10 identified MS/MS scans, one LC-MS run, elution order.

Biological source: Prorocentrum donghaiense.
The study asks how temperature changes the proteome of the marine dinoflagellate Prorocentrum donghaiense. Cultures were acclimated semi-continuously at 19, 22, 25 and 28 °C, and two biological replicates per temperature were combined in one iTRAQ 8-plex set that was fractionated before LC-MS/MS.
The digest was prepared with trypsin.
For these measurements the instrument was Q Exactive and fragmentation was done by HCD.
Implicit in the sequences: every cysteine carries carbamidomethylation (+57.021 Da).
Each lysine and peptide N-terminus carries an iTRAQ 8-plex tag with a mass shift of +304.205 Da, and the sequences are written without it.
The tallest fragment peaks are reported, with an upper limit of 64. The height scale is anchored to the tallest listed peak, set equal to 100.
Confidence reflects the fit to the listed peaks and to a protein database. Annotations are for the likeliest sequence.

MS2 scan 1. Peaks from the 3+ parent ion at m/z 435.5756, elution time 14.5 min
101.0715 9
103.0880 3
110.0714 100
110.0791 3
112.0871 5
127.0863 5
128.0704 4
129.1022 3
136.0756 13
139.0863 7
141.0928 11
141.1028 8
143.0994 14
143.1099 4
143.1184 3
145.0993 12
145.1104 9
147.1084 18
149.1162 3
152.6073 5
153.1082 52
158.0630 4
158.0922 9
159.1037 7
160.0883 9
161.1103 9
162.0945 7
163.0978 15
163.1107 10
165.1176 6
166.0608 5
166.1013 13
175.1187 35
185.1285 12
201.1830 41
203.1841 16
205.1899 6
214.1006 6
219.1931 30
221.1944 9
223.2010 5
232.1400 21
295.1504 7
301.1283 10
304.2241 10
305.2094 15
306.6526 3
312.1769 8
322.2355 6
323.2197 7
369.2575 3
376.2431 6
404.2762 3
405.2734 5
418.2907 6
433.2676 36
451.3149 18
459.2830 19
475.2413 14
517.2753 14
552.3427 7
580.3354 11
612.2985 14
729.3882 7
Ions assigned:
- Q immonium, 101.07
- H immonium, 110.07
- R-NH3 immonium, 112.09
- Y immonium, 136.08
- y1-NH3, 158.09
- y1, 175.12
- y2-NH3, 295.15
- whole tag, 305.21
- y4++, 306.65
- y2, 312.18
- a1, 405.27
- b1, 433.27
- y3, 475.24
- a2, 552.34
- b2, 580.34
- y4, 612.30
Candidates, best first: {"QFLHYHR": "99%"}
Modified residues: only the fixed ones
Residues the ladder does not order: none

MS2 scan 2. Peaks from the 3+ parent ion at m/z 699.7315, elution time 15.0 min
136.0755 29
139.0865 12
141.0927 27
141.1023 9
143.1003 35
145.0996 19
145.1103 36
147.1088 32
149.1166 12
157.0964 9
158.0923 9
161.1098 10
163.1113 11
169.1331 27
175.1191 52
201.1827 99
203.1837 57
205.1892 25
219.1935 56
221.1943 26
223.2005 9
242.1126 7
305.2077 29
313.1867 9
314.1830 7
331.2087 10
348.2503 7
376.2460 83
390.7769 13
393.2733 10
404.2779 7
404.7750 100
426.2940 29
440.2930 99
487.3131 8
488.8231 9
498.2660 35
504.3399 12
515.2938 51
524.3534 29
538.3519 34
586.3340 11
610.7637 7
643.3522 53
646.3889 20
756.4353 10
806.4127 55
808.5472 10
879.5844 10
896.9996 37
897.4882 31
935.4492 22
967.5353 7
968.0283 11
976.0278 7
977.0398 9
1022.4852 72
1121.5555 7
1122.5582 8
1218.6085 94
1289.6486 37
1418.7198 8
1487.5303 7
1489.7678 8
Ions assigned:
- Y immonium, 136.08
- internal GV, 157.10
- y1-NH3, 158.09
- y1, 175.12
- internal PSG, 242.11
- y3-NH3, 314.18
- y3, 331.21
- a1, 348.25
- b1, 376.25
- b2++, 404.78
- b3++, 440.29
- b4++, 488.82
- y5-NH3, 498.27
- internal KA, 504.34
- y5, 515.29
- b5++, 538.35
- y6, 586.33
- y7, 643.35
- b7++, 646.39
- b9++, 756.44
- y8, 806.41
- b2, 808.55
- b3, 879.58
- y9, 935.45
- y10, 1022.49
- y11, 1121.56
- y11 iso1, 1122.56
- y12, 1218.61
- y13, 1289.65
Candidates, best first: {"AKAPVSEYGAPSGVR": "99%"}
Modified residues: only the fixed ones
Residues the ladder does not order: P11-S12, G13-V14

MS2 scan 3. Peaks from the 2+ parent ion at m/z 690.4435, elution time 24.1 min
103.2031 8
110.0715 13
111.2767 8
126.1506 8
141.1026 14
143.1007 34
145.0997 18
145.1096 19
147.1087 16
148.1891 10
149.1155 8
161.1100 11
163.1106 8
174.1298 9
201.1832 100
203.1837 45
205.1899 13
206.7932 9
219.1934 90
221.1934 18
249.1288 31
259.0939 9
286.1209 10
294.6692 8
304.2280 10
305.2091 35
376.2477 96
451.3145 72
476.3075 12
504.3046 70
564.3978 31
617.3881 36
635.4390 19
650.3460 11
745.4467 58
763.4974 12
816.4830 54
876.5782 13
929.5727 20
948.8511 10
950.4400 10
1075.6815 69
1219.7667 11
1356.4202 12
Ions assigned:
- whole tag, 305.21
- b1, 376.25
- y1, 451.31
- a2, 476.31
- b2, 504.30
- y2, 564.40
- b3, 617.39
- y3, 635.44
- b4, 745.45
- y4, 763.50
- b5, 816.48
- y5, 876.58
- b6, 929.57
Candidates, best first: {"AQLQALK": "99%"}
Modified residues: only the fixed ones
Residues the ladder does not order: none

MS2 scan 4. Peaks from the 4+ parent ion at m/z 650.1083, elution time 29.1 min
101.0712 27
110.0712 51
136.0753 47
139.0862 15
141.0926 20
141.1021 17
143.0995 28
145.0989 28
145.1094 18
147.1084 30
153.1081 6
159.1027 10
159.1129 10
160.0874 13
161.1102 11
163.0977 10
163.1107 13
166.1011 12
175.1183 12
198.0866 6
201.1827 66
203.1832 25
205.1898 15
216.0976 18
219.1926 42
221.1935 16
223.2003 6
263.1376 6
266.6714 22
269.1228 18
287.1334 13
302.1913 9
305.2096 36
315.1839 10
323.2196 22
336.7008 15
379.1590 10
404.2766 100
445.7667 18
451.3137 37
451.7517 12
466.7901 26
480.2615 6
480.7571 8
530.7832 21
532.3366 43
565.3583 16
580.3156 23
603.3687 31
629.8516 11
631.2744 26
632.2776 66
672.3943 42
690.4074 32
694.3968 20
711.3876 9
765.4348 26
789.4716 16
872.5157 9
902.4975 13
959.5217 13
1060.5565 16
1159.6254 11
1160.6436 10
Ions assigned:
- Q immonium, 101.07
- H immonium, 110.07
- Y immonium, 136.08
- internal NT-H2O, 198.09
- internal NT, 216.10
- internal YV, 263.14
- internal QAS-H2O, 269.12
- internal QAS, 287.13
- whole tag, 305.21
- internal NTY, 379.16
- b1, 404.28
- y1, 451.31
- y5++, 451.75
- y6++, 480.26
- y7++, 530.78
- b2, 532.34
- y2, 565.36
- y8++, 580.32
- b3, 603.37
- y9++, 629.85
- b4-H2O, 672.39
- b4, 690.41
- y3, 694.40
- y10++, 711.39
- y4, 765.43
- b5, 789.47
- b6-H2O, 872.52
- y5, 902.50
- y6, 959.52
- y7, 1060.56
- y8, 1159.63
Candidates, best first: {"VQASVTANTYVVTGHAENK": "99%"}
Modified residues: only the fixed ones
Residues the ladder does not order: T6-T9

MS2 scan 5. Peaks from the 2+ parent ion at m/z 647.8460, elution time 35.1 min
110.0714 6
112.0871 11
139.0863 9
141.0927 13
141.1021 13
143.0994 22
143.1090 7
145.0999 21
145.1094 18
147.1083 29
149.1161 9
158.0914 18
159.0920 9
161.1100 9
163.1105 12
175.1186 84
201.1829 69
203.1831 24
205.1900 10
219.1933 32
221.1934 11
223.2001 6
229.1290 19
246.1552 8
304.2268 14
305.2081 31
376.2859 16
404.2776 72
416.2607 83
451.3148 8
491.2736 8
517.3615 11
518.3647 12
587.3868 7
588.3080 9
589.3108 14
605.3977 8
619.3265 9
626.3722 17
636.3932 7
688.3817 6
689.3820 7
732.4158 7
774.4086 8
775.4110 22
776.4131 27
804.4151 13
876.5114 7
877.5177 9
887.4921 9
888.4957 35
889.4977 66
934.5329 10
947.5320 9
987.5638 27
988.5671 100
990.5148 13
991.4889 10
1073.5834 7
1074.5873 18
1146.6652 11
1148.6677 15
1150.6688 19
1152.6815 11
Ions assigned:
- R-NH3 immonium, 112.09
- y1-NH3, 158.09
- W immonium, 159.09
- y1, 175.12
- y2-NH3, 229.13
- y2, 246.16
- b2, 491.27
- b3, 619.33
- b4, 732.42
- y6, 804.42
Candidates, best first: {"ADQLMWAR": "90%"}
Modified residues: only the fixed ones
Residues the ladder does not order: A1-D2, M5-W6

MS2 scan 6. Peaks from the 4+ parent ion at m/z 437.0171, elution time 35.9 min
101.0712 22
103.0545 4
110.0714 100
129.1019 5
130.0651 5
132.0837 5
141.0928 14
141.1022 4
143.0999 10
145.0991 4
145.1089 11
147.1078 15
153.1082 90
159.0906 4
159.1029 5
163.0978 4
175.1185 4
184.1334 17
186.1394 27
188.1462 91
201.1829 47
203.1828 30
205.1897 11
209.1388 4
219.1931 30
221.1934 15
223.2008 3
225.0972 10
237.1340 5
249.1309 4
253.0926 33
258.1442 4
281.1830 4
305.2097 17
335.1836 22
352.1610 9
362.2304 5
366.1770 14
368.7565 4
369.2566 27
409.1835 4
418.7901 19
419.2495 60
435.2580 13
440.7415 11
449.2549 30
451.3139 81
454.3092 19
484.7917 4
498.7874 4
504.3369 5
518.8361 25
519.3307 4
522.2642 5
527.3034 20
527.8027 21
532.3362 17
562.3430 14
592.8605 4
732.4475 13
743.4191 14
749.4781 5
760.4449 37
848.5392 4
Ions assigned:
- Q immonium, 101.07
- H immonium, 110.07
- whole tag, 305.21
- internal DHV, 352.16
- internal LDH, 366.18
- b1, 419.25
- b5-NH3++, 440.74
- b5++, 449.25
- y1, 451.31
- y6-NH3++, 484.79
- b6++, 498.79
- a2, 504.34
- b7++, 527.30
- b7++ iso1, 527.80
- b2, 532.34
- y2-NH3, 562.34
- y4-NH3, 732.45
- b4-NH3, 743.42
- y4, 749.48
- b4, 760.44
- y5, 848.54
Candidates, best first: {"NLLDHVGLQK": "99%"}
Modified residues: only the fixed ones
Residues the ladder does not order: L3-D4, L8-Q9

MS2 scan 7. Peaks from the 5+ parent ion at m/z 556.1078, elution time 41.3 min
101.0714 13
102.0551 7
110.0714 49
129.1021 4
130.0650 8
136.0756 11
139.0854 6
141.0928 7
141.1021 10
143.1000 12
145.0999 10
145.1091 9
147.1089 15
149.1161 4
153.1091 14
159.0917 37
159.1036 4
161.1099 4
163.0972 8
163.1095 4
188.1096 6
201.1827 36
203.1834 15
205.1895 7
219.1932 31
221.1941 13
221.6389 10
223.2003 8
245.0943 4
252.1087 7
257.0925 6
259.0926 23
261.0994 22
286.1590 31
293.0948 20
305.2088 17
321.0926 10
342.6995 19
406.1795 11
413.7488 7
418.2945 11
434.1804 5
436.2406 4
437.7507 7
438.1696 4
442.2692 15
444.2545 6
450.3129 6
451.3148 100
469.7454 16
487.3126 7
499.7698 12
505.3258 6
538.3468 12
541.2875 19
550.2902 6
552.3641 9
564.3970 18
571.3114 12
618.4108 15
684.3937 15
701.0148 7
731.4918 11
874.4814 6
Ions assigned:
- Q immonium, 101.07
- E immonium, 102.06
- H immonium, 110.07
- W immonium, 159.09
- b1++, 221.64
- b2++, 286.16
- whole tag, 305.21
- b3++, 342.70
- internal HNAD, 438.17
- b1, 442.27
- y1, 451.31
- b5++, 499.77
- b6-H2O++, 541.29
- b6++, 550.29
- y2, 564.40
- b2, 571.31
- b3, 684.39
Candidates, best first: {"HELWQTIQAHNHNADLLK": "90%"}
Modified residues: only the fixed ones
Residues the ladder does not order: W4-Q5, I7-L16

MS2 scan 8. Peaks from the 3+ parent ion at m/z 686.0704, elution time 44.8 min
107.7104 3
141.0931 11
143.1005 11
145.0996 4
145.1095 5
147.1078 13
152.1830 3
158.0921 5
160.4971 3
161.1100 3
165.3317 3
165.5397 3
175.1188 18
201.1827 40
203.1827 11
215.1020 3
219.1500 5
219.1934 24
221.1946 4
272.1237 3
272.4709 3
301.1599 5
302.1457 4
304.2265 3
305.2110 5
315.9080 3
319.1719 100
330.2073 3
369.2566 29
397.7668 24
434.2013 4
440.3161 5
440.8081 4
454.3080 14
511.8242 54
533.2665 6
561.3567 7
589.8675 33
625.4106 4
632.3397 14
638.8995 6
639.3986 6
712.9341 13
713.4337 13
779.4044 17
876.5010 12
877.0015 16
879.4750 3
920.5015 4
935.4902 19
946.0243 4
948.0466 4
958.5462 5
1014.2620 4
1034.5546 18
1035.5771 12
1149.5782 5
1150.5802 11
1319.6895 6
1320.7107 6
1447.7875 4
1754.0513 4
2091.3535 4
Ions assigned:
- y1-NH3, 158.09
- y1, 175.12
- internal DV, 215.10
- internal DVG, 272.12
- y3-H2O, 301.16
- y3-NH3, 302.15
- whole tag, 305.21
- y3, 319.17
- b1++, 369.26
- b2++, 397.77
- y4, 434.20
- b3++, 454.31
- b4++, 511.82
- y5, 533.27
- b5++, 561.36
- b6++, 589.87
- y6, 632.34
- b7++, 639.40
- b8++, 712.93
- b8++ iso1, 713.43
- y7, 779.40
- y9, 935.49
- y10, 1034.55
- y11, 1149.58
- y13, 1319.69
Candidates, best first: {"KGIDVGVFVVDGSR": "99%"}
Modified residues: only the fixed ones
Residues the ladder does not order: G12-S13

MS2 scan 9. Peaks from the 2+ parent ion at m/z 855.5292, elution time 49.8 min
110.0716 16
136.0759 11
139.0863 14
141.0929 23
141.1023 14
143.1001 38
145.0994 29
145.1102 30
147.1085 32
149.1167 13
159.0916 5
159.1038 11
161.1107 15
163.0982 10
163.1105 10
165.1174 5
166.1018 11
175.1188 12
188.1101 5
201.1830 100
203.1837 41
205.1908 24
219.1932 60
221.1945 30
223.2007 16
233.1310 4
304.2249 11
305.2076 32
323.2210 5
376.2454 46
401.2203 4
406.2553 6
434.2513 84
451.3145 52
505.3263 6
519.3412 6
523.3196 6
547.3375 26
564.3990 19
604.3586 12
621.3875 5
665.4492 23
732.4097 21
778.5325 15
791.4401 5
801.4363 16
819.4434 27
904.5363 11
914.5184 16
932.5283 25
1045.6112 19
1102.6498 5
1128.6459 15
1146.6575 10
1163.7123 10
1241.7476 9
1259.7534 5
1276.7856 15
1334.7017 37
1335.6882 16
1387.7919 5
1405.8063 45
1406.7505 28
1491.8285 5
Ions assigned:
- whole tag, 305.21
- a1, 406.26
- b1, 434.25
- y1, 451.31
- a2, 519.34
- b2, 547.34
- y2, 564.40
- b3, 604.36
- y3, 665.45
- b4, 732.41
- y4, 778.53
- b5-H2O, 801.44
- b5, 819.44
- a6, 904.54
- b6-H2O, 914.52
- b6, 932.53
- b7, 1045.61
- b8-H2O, 1128.65
- b8, 1146.66
- y8, 1163.71
- b9-H2O, 1241.75
- b9, 1259.75
- y9, 1276.79
Candidates, best first: {"ELGQSILTLK": "99%"}
Modified residues: only the fixed ones
Residues the ladder does not order: none

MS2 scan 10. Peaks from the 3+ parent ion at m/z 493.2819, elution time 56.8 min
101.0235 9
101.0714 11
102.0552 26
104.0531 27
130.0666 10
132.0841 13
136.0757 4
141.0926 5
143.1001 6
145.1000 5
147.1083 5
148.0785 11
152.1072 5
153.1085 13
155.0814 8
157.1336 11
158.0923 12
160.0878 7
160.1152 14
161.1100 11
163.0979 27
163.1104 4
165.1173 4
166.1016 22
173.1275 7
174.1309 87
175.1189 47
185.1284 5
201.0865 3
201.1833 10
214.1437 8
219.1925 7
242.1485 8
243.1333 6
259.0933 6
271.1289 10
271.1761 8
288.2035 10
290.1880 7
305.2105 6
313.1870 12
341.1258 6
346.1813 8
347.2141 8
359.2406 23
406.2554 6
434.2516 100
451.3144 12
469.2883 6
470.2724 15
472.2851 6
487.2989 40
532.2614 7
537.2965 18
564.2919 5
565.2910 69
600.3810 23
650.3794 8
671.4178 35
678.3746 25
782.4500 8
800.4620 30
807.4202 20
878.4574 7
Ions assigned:
- Q immonium, 101.07
- E immonium, 102.06
- M immonium, 104.05
- internal AI-CO, 157.13
- y1-NH3, 158.09
- y1, 175.12
- internal AI, 185.13
- internal EA, 201.09
- internal IQ, 242.15
- internal LE, 243.13
- y2-NH3, 271.18
- y2, 288.20
- whole tag, 305.21
- internal AIQ, 313.19
- y3, 359.24
- a1, 406.26
- b1, 434.25
- y4-H2O, 469.29
- y4-NH3, 470.27
- y4, 487.30
- a2, 537.30
- b2, 565.29
- y5, 600.38
- a3, 650.38
- y6, 671.42
- b3, 678.37
- y7-H2O, 782.45
- y7, 800.46
- b4, 807.42
- b5, 878.46
Candidates, best first: {"EMLEAIQALR": "99%"}
Modified residues: only the fixed ones
Residues the ladder does not order: none